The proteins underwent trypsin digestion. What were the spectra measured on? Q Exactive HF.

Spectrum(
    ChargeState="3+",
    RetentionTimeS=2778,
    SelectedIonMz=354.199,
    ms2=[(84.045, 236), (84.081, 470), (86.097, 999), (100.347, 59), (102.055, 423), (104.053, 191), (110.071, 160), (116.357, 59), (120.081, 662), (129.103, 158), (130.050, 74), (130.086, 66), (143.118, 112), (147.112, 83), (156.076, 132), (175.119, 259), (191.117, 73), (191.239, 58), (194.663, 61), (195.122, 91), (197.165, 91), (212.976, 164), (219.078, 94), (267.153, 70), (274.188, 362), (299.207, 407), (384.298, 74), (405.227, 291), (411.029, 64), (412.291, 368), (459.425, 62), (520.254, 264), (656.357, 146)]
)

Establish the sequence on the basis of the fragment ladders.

The precursor, m/z 354.199 with charge state 3+, has neutral mass 1059.575 Da.

The y ions, taken from the C-terminus, build up from water plus a proton (19.018):
y1 175.119: +156.101 = R
y2 274.188: +99.069 = V
y3 405.227: +131.039 = M
y4 520.254: +115.027 = D
End of the y ladder to MH+: 540.33 = an unresolved gap

b ladder, starting at 1.007 for a proton, read from the N-terminus:
b? 299.207: +298.200 = an unresolved gap
b? 412.291: +113.084 = L/I
b? 656.357: +244.066 = a gap (could be D + E, in either order)
Step from the last b ion to MH+ less water: 386.21 = an unresolved gap

Given the precursor mass, the b ion at 412.291 and the y ion at 520.254 break bonds that are 129.04 apart: E

These steps get as far as {298.200}LEDMVR, leaving the gaps open. L stands for leucine or isoleucine, which have the same mass.

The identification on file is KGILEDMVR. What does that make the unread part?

- KGI: calculated 298.200, observed 298.200
Whole peptide: calculated 1059.575 Da, measured 1059.575.

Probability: 99%
Interpreted peaks: 86.097 imm(L/I); 84.081 imm(K-NH3); 102.055 imm(E); 299.207 b3; 412.291 b4; 274.188 y2; 405.227 y3; 520.254 y4; 175.119 y1; 84.045 imm(E-H2O); 104.053 imm(M); 656.357 b6; 384.298 a4